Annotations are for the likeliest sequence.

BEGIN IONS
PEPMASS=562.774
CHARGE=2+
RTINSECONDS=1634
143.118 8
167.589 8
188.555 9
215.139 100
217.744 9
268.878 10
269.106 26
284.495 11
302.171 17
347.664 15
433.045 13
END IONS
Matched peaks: y2 = 215.139; b2 = 269.106; y3 = 302.171
Likeliest peptide: MHPAESVASPV
How sure: 75%
Lower-ranked matches: none
Observed mass: 1123.533 Da

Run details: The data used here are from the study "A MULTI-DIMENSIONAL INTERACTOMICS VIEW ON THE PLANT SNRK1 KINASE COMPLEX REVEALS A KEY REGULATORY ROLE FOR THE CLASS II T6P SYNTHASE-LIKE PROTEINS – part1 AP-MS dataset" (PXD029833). Derived from Arabidopsis thaliana. Proteolytic enzyme: trypsin.